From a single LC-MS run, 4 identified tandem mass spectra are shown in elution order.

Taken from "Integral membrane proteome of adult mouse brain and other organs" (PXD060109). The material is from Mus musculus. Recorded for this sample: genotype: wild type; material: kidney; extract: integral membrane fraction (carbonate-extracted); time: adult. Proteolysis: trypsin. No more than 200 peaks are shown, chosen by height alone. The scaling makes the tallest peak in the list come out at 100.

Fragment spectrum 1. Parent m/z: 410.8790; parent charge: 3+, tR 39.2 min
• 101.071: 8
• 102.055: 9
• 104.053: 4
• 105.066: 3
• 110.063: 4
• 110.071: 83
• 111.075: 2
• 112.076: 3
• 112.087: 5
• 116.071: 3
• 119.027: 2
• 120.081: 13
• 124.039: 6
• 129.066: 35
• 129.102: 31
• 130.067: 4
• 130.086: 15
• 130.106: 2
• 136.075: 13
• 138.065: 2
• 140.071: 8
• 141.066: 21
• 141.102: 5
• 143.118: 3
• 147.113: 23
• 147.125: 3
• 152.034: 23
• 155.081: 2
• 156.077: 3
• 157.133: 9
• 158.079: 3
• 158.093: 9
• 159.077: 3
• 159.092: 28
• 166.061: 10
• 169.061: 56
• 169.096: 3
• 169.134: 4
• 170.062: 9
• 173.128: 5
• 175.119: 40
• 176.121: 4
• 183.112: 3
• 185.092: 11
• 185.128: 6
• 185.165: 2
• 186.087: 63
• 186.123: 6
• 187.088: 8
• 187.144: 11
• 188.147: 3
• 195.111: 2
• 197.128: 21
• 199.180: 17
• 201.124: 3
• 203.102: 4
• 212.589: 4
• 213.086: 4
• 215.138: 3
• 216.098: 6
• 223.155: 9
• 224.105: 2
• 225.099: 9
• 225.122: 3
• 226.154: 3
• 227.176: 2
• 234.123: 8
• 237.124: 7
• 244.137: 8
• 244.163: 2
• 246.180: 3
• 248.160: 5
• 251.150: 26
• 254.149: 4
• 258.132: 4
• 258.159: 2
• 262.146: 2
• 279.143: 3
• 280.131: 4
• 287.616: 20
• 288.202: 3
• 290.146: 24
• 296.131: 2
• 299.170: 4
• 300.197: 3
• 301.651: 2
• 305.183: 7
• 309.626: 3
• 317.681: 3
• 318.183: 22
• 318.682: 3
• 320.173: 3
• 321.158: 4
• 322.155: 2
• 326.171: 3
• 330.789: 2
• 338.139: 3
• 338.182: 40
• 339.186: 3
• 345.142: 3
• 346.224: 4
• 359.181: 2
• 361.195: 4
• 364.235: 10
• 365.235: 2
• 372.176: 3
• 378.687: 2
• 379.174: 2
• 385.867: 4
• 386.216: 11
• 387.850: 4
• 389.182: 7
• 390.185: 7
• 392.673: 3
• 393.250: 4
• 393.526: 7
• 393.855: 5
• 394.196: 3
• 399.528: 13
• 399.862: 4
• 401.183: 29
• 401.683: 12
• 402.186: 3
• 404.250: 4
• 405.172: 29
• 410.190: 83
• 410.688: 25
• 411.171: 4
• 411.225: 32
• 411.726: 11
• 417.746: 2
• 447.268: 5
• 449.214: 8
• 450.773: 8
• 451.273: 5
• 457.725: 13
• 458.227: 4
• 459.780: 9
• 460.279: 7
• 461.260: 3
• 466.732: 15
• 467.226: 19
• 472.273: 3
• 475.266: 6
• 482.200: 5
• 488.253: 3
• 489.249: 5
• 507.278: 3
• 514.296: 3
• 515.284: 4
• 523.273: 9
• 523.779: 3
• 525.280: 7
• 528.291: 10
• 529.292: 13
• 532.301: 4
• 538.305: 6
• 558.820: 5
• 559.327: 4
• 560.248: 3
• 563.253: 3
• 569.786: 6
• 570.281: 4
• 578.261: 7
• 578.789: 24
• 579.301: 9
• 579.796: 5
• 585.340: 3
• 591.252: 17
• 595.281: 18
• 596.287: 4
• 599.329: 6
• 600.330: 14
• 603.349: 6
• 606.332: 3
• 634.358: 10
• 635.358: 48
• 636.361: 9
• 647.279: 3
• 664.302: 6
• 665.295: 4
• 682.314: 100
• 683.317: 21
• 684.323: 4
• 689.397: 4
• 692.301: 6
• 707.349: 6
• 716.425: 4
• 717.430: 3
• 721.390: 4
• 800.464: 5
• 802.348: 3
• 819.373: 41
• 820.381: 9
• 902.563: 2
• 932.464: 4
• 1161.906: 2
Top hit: GQILHSQEYR [99%]
Monoisotopic mass: 1229.6153 Da
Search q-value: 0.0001
Protein's organism: Mus musculus
Order not shown by the fragments: G1-Q2
Labelled peaks: 101.071 immonium Q, 102.055 immonium E, 110.071 immonium H, 111.075 immonium H isotope, 112.087 immonium R-NH3, 136.075 immonium Y, 158.093 a2, 169.061 b2-NH3, 170.062 b2-NH3 isotope, 175.119 y1, 176.121 y1 isotope, 186.087 b2, 199.180 IL-CO internal, 216.098 SQ internal, 223.155 LH-CO internal, 225.099 HS internal, 227.176 IL internal, 251.150 LH internal, 299.170 b3, 320.173 y2-H2O, 321.158 y2-NH3, 338.182 y2, 339.186 y2 isotope, 345.142 SQE internal, 364.235 ILH internal, 365.235 ILH internal isotope, 401.183 y6-H2O(2+), 401.683 y6-H2O(2+) isotope, 402.186 y6-H2O(2+) 2nd isotope, 449.214 y3-H2O, 457.725 y7-H2O(2+), 458.227 y7-H2O(2+) isotope, 466.732 y7(2+), 467.226 y3, 482.200 HSQE internal, 523.273 y8(2+), 523.779 y8(2+) isotope, 578.261 y4-NH3, 578.789 y9-NH3(2+), 595.281 y4, 596.287 y4 isotope, 664.302 y5-H2O, 682.314 y5, 683.317 y5 isotope, 684.323 y5 2nd isotope, 802.348 y6-NH3, 819.373 y6, 820.381 y6 isotope, 932.464 y7

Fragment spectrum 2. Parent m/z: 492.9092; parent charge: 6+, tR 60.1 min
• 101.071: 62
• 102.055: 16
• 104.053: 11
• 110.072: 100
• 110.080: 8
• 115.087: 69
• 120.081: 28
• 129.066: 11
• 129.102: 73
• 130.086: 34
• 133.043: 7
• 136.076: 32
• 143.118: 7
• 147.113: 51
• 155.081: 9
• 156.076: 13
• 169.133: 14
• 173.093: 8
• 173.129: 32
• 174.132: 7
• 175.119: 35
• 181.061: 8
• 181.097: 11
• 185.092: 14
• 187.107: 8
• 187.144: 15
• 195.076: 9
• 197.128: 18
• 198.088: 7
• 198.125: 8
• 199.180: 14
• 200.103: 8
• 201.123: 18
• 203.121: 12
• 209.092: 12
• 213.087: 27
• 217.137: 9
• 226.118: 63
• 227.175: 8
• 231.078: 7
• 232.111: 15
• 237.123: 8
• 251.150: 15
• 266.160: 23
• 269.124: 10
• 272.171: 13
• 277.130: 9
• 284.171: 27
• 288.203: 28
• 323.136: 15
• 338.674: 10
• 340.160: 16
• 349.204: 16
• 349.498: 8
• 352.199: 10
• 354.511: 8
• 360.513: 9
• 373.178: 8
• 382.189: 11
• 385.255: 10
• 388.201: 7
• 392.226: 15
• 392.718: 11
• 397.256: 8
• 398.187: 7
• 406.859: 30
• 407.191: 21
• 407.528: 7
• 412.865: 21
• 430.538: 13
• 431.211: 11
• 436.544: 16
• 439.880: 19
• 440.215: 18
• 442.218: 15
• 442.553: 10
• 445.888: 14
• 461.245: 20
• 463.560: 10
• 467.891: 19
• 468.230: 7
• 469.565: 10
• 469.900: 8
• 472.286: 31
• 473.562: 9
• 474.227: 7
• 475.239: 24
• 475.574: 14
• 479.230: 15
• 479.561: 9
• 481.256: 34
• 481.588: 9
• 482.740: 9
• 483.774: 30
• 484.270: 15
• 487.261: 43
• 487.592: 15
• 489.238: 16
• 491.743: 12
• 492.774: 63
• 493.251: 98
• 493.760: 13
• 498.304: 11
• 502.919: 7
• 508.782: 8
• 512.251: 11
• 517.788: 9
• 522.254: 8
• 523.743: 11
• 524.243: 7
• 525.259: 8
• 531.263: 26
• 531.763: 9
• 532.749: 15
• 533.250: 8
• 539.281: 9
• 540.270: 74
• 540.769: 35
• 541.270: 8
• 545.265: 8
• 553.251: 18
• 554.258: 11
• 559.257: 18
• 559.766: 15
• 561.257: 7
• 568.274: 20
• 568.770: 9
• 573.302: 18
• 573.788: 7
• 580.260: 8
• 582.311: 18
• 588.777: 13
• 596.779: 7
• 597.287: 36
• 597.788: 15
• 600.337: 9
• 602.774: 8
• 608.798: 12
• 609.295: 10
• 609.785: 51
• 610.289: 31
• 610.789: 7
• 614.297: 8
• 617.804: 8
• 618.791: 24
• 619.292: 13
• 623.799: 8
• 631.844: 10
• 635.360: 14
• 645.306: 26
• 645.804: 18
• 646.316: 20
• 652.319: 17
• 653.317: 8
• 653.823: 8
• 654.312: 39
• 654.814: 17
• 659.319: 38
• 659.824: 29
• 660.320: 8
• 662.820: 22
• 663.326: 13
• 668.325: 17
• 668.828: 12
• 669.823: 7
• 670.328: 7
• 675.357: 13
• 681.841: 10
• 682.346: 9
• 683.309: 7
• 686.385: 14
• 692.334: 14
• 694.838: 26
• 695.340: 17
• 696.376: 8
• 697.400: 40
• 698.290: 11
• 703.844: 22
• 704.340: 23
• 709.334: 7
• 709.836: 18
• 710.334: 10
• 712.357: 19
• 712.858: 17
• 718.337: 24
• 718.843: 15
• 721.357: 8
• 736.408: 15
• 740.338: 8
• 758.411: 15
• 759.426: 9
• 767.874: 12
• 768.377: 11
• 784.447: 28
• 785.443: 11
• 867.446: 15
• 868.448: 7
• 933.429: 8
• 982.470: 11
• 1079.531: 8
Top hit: VPGNFHVSTHSATAQPQNPDMTHTIHK [99%]
Monoisotopic mass: 2951.4097 Da
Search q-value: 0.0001
Protein's organism: Mus musculus
Order not shown by the fragments: V1-P2, G3-H6, V7-A12, P16-Q17
Labelled peaks: 101.071 immonium Q, 104.053 immonium M, 110.072 immonium H, 120.081 immonium F, 129.102 y1-H2O, 130.086 y1-NH3, 147.113 y1, 169.133 a2, 197.128 b2, 266.160 y2-H2O, 269.124 PGN internal, 284.171 y2, 340.160 PQN internal, 352.199 HTI internal, 360.513 y9(3+), 397.256 y3, 445.888 b13(3+), 469.565 b14(3+), 469.900 b14(3+) isotope, 473.562 y12(3+), 482.740 y8-H2O(2+), 498.304 y4, 512.251 b15(3+), 531.263 y9-H2O(2+), 531.763 y9-H2O(2+) isotope, 540.270 y9(2+), 540.769 y9(2+) isotope, 541.270 y9(2+) 2nd isotope, 553.251 PGNFH internal, 554.258 PGNFH internal isotope, 588.777 y10-NH3(2+), 597.287 y10(2+), 597.788 y10(2+) isotope, 608.798 b12-H2O(2+), 609.295 b12-H2O(2+) isotope, 617.804 b12(2+), 635.360 y5, 652.319 b6, 653.317 b6 isotope, 659.319 b13-H2O(2+), 659.824 b13-H2O(2+) isotope, 668.325 b13(2+), 668.828 b13(2+) isotope, 694.838 b14-H2O(2+), 695.340 b14-H2O(2+) isotope, 703.844 b14(2+), 704.340 b14(2+) isotope, 736.408 y6, 767.874 b15(2+), 768.377 b15(2+) isotope, 867.446 y7, 868.448 y7 isotope, 982.470 y8, 1079.531 y9

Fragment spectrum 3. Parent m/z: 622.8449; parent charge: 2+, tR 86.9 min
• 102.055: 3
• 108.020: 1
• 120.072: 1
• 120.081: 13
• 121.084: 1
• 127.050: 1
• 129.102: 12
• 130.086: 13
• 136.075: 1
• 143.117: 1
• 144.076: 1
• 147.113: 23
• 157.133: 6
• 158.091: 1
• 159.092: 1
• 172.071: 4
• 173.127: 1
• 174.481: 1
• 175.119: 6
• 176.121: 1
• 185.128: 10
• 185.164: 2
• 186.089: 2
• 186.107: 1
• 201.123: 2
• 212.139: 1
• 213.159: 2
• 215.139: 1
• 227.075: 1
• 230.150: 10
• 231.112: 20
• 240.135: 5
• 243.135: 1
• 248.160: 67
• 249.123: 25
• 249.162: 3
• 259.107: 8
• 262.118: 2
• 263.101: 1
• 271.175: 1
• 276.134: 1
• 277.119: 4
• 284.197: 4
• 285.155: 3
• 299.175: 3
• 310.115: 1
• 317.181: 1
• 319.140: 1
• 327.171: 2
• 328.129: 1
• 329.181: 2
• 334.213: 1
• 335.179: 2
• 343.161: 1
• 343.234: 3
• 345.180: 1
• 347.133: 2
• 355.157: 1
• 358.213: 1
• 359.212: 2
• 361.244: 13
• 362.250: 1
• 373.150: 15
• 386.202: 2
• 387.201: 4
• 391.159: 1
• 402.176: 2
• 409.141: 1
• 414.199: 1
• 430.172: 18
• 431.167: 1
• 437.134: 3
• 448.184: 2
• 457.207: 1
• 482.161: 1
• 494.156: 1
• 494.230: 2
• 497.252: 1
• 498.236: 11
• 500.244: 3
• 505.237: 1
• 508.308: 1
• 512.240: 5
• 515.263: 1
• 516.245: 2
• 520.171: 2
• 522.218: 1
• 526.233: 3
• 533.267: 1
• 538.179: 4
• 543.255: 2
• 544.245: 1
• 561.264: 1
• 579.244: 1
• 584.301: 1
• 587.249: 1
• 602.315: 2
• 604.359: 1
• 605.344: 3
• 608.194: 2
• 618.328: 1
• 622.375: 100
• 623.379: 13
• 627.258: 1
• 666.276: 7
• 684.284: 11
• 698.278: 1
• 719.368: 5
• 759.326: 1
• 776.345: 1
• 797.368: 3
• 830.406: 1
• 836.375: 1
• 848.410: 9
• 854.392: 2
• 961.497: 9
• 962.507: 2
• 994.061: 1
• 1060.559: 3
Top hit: ALVLETLNESR [90%]
Monoisotopic mass: 1243.6772 Da
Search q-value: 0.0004
Protein's organism: Mus musculus
Order not shown by the fragments: A1-L2, T6-L7, N8-S10
Labelled peaks: 102.055 immonium E, 157.133 a2, 158.091 y1-NH3, 175.119 y1, 176.121 y1 isotope, 185.128 b2, 284.197 b3, 505.237 y4, 508.308 b5-H2O, 719.368 y6, 830.406 y7-H2O, 848.410 y7, 961.497 y8, 962.507 y8 isotope, 1060.559 y9

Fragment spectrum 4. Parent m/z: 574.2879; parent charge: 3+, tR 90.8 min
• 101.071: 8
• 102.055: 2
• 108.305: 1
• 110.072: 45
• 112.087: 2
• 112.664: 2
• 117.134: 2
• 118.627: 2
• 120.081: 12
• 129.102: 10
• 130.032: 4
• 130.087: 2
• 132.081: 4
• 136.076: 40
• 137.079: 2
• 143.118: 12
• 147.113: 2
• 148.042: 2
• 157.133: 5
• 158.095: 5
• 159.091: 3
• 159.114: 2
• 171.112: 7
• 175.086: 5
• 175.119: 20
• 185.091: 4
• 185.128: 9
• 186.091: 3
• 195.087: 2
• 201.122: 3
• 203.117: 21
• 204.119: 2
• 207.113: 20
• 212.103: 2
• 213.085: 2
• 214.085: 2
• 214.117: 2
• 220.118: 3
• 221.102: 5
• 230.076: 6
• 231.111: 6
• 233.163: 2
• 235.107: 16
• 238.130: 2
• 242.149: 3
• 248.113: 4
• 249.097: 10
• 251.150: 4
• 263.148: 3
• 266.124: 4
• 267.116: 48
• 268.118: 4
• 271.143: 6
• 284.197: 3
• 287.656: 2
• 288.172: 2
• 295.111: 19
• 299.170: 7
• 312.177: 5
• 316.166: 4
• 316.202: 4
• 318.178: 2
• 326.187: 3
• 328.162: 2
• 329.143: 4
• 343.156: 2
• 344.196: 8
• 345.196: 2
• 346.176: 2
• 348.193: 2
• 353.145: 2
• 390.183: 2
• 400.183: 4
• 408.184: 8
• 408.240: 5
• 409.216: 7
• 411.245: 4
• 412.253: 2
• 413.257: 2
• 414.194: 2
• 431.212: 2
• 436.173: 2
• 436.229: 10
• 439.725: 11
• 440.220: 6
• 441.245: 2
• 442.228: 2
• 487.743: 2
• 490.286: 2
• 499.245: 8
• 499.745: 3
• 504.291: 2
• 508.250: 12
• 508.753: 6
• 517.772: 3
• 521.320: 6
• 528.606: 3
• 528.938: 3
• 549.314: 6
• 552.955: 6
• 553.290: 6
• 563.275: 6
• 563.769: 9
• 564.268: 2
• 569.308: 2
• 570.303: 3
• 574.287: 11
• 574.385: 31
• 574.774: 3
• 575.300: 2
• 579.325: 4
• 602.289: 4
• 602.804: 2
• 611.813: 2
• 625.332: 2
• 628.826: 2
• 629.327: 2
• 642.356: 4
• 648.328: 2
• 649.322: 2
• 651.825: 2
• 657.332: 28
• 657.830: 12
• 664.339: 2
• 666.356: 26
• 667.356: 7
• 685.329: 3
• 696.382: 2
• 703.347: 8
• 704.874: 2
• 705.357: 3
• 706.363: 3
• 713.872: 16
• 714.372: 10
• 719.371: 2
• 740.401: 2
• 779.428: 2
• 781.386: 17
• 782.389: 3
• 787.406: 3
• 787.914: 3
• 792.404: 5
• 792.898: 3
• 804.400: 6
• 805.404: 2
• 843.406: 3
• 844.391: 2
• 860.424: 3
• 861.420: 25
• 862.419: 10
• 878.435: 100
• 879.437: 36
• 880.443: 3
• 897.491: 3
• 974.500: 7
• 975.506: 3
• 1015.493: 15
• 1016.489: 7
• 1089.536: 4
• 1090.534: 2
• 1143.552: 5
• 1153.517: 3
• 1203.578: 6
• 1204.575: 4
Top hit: M(ox)FLGIQHPDSAVSFR [99%]
Monoisotopic mass: 1719.8403 Da
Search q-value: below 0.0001
Protein's organism: Mus musculus
Order not shown by the fragments: A11-V12, S13-F14
Labelled peaks: 101.071 immonium Q, 110.072 immonium H, 112.087 immonium R-NH3, 120.081 immonium F, 143.118 LG-CO internal, 158.095 y1-NH3, 171.112 LG internal, 175.119 y1, 185.091 PD-CO internal, 207.113 SF-CO internal, 213.085 PD internal, 231.111 b2-CH4SO, 235.107 SF internal, 238.130 QH-CO internal, 242.149 IQ internal, 266.124 QH internal, 267.116 a2, 268.118 a2 isotope, 284.197 LGI internal, 295.111 b2, 299.170 GIQ internal, 318.178 FLG internal, 344.196 b3-CH4SO, 345.196 b3-CH4SO isotope, 390.183 b3-H2O, 409.216 y3, 412.253 LGIQ internal, 431.212 y8-NH3(2+), 436.229 GIQH internal, 439.725 y8(2+), 499.245 y9-H2O(2+), 499.745 y9-H2O(2+) isotope, 508.250 y9(2+), 508.753 y9(2+) isotope, 552.955 prec-CH4SO(3+), 553.290 prec-CH4SO(3+) isotope, 563.275 y10-H2O(2+), 563.769 y10-NH3(2+), 564.268 y10-NH3(2+) isotope, 574.287 prec(3+), 579.325 y5, 628.826 y11(2+), 629.327 y11(2+) isotope, 642.356 b6-CH4SO, 648.328 y12-H2O(2+), 649.322 y6-NH3, 657.332 y12(2+), 657.830 y12(2+) isotope, 666.356 y6, 667.356 y6 isotope, 704.874 y13-H2O(2+), 705.357 y13-NH3(2+), 706.363 b6, 713.872 y13(2+), 714.372 y13(2+) isotope, 781.386 y7, 782.389 y7 isotope, 787.406 y14(2+), 787.914 y14(2+) isotope, 860.424 y8-H2O, 878.435 y8, 879.437 y8 isotope, 880.443 y8 2nd isotope, 1015.493 y9, 1016.489 y9 isotope, 1143.552 y10